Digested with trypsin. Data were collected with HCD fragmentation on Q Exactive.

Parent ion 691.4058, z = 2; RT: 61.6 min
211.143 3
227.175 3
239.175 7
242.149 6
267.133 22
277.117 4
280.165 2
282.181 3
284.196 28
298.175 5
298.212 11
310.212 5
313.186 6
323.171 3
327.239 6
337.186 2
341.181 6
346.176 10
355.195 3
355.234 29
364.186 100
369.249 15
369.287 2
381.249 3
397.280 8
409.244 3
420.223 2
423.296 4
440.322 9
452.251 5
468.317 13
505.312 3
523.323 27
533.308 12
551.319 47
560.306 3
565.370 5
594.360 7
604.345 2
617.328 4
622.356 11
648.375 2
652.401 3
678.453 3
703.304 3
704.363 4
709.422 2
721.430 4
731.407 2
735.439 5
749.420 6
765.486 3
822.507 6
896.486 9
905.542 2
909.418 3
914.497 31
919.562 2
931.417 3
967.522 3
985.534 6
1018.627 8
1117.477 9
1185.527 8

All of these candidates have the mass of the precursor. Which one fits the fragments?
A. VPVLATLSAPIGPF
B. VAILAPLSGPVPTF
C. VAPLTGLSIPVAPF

B, that is, VAILAPLSGPVPTF.

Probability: 0.99
Identified fragments: 364.186 [y3+] | 551.319 [internal-PLSGPV] | 914.497 [y9+] | 284.196 [b3+] | 267.133 [y2+] | 369.249 [internal-AILA] | 468.317 [b5+] | 298.212 [internal-AIL] | 346.176 [y3-H2O+] | 896.486 [y9-H2O+] | 440.322 [a5+] | 1018.627 [b11+] | 397.280 [b4+] | 822.507 [b9+] | 985.534 [y10+] | 341.181 [internal-SGPV] | 298.175 [internal-PLS] | 565.370 [b6+] | 452.251 [internal-PLSGP] | 704.363 [y7+] | 617.328 [y6+] | 227.175 [internal-IL] | 765.486 [b8+] | 355.195 [internal-PLSG] | 967.522 [y10-H2O+] | 678.453 [b7+] | 560.306 [y5+] | 211.143 [internal-PL] | 282.181 [internal-LAP] | 280.165 [internal-PLS-H2O] | 369.287 [a4+] | 919.562 [b10+]